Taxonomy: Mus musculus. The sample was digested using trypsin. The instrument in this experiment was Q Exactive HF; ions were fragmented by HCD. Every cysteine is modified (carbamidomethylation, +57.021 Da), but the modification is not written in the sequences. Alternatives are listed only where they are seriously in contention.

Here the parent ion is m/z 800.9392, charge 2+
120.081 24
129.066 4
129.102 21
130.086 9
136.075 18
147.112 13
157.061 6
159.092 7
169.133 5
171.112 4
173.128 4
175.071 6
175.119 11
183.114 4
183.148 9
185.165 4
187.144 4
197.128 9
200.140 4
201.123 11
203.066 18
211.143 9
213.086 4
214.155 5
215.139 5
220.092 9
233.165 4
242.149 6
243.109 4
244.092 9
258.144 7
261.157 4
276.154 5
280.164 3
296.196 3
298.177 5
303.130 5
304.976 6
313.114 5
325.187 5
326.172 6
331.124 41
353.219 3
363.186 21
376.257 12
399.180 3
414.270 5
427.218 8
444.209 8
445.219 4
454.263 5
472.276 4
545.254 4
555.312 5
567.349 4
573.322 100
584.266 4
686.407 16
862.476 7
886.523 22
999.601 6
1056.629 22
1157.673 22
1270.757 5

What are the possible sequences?
SDQLTGLSLLPLSEK
Posterior probability: 99%

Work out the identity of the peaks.
147.11 -> y1 +K, 276.15 -> y2 +E, 363.19 -> y3 +S, 573.32 -> y5 +PL, 686.41 -> y6 +L, 886.52 -> y8 +SL, 999.60 -> y9 +L, 1056.63 -> y10 +G, 1157.67 -> y11 +T, 1270.76 -> y12 +L, 203.07 -> b2 +SD, 331.12 -> b3 +Q, 444.21 -> b4 +L, 545.25 -> b5 +T, 129.10 -> y1-H2O, 130.09 -> y1-NH3, 258.14 -> y2-H2O, 555.31 -> y5-H2O, 313.11 -> b3-H2O, 584.27 -> b6-H2O, 175.07 -> a2, 303.13 -> a3, 171.11 -> int. GL, 173.13 -> int. LS-CO, 183.11 -> int. LS-H2O, 183.15 -> int. LP-CO, 187.14 -> int. LT-CO, 197.13 -> int. LT-H2O, 201.12 -> int. LS, 211.14 -> int. LP, 214.16 -> int. QL-CO, 215.14 -> int. LT, 242.15 -> int. QL, 244.09 -> int. DQ, 280.16 -> int. PLS-H2O, 298.18 -> int. PLS, 427.22 -> int. PLSE

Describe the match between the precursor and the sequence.
Calculated m/z 800.9433 implies an error of -5.1 ppm.